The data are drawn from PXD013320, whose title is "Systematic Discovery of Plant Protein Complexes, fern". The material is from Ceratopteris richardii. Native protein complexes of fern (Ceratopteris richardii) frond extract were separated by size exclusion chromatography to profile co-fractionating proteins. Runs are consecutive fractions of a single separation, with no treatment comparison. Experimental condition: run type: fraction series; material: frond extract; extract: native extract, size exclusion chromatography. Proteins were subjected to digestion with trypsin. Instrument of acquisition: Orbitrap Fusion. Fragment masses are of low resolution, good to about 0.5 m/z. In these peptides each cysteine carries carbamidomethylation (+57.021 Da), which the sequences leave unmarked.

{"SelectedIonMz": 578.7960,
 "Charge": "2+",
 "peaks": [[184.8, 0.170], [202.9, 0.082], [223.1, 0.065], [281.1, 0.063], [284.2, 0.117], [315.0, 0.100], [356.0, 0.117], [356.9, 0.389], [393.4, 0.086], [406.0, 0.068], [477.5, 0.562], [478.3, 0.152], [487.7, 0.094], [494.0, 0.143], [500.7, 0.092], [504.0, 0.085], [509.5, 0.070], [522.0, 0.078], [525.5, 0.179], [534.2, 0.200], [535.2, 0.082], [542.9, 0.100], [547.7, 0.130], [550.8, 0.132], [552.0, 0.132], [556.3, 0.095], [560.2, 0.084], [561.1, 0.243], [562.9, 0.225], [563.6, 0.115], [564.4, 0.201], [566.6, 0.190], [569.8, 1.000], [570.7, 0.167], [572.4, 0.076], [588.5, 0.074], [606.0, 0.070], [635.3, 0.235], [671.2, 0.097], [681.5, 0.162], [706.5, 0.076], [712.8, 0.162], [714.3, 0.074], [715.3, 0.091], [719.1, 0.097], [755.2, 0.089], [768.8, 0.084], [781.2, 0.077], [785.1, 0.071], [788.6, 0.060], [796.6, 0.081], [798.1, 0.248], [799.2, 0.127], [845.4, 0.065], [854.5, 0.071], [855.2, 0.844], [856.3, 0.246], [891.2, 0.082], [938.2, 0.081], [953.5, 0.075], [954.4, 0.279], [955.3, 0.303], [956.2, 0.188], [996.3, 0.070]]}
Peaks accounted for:
406.0,y(4)
534.2,y(5)
635.3,y(6)
798.1,y(7)
855.2,y(8)
954.4,y(9)
477.5,y(9)^2
202.9,b(2)
522.0,b(5)
781.2,y(7)-NH3
284.2,b(3)-H2O
569.8,parent-H2O^2
535.2,y(5) isotope
799.2,y(7) isotope
856.3,y(8) isotope
Sequences that fit:
#1 TTVGYTQGTTK, 99%
Modifications: none; Theoretical neutral mass: 1155.5772 Da; Precursor mass error: +0.2 ppm; Protein match: peptide-methionine (S)-S-oxide reductase (KP509_29G014400, A0A8T2R4V9); Position in protein: 98-108; Precursor neutral mass: 1155.577 Da